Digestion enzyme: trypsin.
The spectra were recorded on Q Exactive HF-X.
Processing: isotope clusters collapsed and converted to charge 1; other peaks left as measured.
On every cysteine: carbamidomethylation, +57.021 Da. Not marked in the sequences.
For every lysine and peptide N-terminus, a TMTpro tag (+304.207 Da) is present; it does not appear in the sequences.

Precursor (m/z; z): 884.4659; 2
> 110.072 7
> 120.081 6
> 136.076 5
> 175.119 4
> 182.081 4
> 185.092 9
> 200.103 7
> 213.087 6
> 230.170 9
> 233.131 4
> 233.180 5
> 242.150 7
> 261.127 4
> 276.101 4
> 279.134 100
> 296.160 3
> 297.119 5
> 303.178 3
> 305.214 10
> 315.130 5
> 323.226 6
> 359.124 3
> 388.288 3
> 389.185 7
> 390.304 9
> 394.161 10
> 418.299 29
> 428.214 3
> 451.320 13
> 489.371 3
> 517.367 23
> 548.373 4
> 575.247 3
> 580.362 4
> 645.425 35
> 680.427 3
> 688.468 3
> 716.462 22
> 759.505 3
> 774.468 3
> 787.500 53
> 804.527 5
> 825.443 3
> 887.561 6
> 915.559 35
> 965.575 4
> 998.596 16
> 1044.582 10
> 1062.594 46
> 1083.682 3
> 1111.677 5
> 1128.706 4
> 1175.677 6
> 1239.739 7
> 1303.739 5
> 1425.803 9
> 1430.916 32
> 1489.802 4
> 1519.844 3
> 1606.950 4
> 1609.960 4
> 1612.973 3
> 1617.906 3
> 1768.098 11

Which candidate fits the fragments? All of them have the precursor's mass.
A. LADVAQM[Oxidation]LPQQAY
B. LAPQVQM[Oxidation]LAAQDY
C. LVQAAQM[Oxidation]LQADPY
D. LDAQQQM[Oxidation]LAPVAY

C fits best.

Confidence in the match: confident
Peak labels: 136.076 [Y immonium]; 182.081 [y(1)]; 185.092 [int DP-CO]; 200.103 [int QA]; 213.087 [int DP]; 233.131 [int M[Oxidation]L-CO]; 242.150 [int LQ]; 261.127 [int M[Oxidation]L]; 276.101 [int QM[Oxidation]]; 279.134 [y(2)]; 305.214 [intact tag]; 315.130 [int QAD]; 389.185 [int QM[Oxidation]L]; 390.304 [a(1)]; 394.161 [y(3)]; 418.299 [b(1)]; 428.214 [int LQAD]; 489.371 [a(2)]; 517.367 [b(2)]; 575.247 [y(5)-H2O]; 645.425 [b(3)]; 688.468 [a(4)]; 716.462 [b(4)]; 759.505 [a(5)]; 787.500 [b(5)]; 887.561 [a(6)]; 915.559 [b(6)]; 998.596 [b(7)-CH4SO]; 1044.582 [b(7)-H2O]; 1062.594 [b(7)]; 1111.677 [b(8)-CH4SO]; 1175.677 [b(8)]; 1239.739 [b(9)-CH4SO]; 1303.739 [b(9)]; 1425.803 [b(11)-CH4SO]; 1489.802 [b(11)]